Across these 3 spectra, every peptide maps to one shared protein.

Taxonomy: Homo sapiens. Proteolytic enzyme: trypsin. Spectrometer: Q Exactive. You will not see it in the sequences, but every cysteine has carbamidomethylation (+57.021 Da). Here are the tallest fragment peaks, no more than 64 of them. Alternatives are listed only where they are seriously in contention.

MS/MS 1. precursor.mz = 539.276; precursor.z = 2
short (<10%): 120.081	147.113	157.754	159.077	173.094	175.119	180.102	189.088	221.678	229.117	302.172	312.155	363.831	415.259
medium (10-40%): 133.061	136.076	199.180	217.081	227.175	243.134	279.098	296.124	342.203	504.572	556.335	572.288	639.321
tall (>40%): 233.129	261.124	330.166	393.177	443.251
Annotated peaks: y1 at 133.061, y2 at 296.124, y3 at 393.177, b2 at 217.081, b3 at 330.166, b4 at 443.251, b5 at 556.335, y2-NH3 at 279.098, b3-H2O at 312.155, a2 at 189.088, a3 at 302.172, int. LL-CO at 199.180, int. LL at 227.175, int. DL at 229.117, int. PY-CO at 233.129, int. LE at 243.134, int. PY at 261.124, int. DLL at 342.203, Y immonium at 136.076
Peptide call: TDLLLEPYN, 99%

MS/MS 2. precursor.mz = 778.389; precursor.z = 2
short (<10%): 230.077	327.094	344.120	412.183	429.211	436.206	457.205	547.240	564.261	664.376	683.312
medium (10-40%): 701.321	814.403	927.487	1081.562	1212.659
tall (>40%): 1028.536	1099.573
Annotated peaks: y4 at 436.206, y5 at 564.261, y6 at 701.321, y7 at 814.403, y8 at 927.487, y9 at 1028.536, y10 at 1099.573, y11 at 1212.659, b2 at 230.077, b3 at 344.120, b4 at 457.205, y5-NH3 at 547.240, y6-H2O at 683.312, y10-H2O at 1081.562, b3-NH3 at 327.094, a4 at 429.211
Peptide call: NDNIATLLHQSSDK, 99%

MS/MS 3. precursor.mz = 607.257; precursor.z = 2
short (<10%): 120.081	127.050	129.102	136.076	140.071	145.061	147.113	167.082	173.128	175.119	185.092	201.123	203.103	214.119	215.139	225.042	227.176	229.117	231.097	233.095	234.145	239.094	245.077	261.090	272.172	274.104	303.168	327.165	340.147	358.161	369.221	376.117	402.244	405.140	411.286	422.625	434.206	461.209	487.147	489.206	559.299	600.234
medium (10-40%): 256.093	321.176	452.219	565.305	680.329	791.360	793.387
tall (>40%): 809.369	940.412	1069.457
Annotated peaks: y1 at 147.113, y2 at 234.145, y3 at 321.176, y4 at 452.219, y5 at 565.305, y6 at 680.329, y7 at 809.369, y8 at 940.412, y9 at 1069.457, b1 at 145.061, b2 at 274.104, b3 at 405.140, y1-H2O at 129.102, y3-H2O at 303.168, y4-H2O at 434.206, y7-H2O at 791.360, b2-H2O at 256.093, int. DL-CO at 201.123, int. DL at 229.117, int. EM-CO at 233.095, int. ED at 245.077, int. EM at 261.090, int. EDL-H2O at 340.147, int. EDL at 358.161, int. MED at 376.117
Peptide call: [+43.0058]-TEMEDLMSSK, 85% or another sequence or form, 15%

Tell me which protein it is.
Myosin-9 (MYH9, P35579).